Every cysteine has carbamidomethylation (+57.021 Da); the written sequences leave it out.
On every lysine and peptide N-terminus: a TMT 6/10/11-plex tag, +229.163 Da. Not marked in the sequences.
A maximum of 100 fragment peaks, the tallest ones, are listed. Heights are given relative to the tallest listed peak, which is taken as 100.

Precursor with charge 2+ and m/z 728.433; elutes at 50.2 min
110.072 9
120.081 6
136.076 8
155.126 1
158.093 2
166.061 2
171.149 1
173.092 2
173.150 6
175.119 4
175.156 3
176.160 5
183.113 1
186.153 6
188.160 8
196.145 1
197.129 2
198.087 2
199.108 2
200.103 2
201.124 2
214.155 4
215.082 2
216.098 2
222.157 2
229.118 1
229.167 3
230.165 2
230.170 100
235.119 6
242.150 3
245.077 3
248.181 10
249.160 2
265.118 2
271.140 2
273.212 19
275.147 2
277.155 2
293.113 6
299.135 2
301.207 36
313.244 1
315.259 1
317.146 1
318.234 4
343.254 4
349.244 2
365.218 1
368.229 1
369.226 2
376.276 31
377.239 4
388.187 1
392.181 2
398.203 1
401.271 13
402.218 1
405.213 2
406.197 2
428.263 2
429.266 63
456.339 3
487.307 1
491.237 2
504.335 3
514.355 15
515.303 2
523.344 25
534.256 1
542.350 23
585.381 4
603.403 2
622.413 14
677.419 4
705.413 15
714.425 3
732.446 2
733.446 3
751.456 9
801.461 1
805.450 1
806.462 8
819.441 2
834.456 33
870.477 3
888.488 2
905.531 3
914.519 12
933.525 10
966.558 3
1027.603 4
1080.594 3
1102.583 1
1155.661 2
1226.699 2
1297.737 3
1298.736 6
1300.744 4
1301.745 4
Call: AQIYEVFK - very high
Chemical formula: C64[13C]8H112N12[15N]2O17
Calculated mass: 1454.8539 Da
Intensity explained: 74%
Bonds covered: 7 of 7
Observed mass: 1454.851 Da
Order not shown by the fragments: none
Peak labels:
y1: 376.276
y2: 523.344
y3: 622.413
y4: 751.456
y5: 914.519
y6: 1027.603
y7: 1155.661
b1: 301.207
b2: 429.266
b3: 542.350
b4: 705.413
b5: 834.456
b6: 933.525
b7: 1080.594
y4-18: 733.446
a1: 273.212
a2: 401.271
a3: 514.355
a4: 677.419
a5: 806.462
a6: 905.531
int EV-28: 201.124
int QI-28: 214.155
int EV: 229.118
int QI: 242.150
int IY-28: 249.160
int YE-28: 265.118
int IY: 277.155
int YE: 293.113
int IYE-18: 388.187
int YEV: 392.181
int QIY: 405.213
int IYE: 406.197
int QIYE: 534.256
immonium F: 120.081
immonium Y: 136.076
intact tag: 230.170

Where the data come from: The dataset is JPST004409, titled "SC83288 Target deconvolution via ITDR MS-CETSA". Taxon: Plasmodium falciparum. Target deconvolution of the antimalarial compound SC83288 in live Plasmodium falciparum using isothermal dose-response mass spectrometry cellular thermal shift assay (ITDR-MS-CETSA). Cells were treated with a 10-point drug concentration range plus DMSO, heated at one of four temperatures (37, 50, 55, 60 °C), and the dose series was multiplexed by TMT labelling and split into 20 high-pH fractions per temperature. Experimental condition: run type: fraction series; material: live cells; treatment: SC83288 dose series and vehicle (DMSO); thermal challenge temperature: 37 °C; TMT channels: 10-point SC83288 concentration range and DMSO; fraction: 8. Digested with trypsin. How were the spectra acquired? On Q Exactive, using HCD.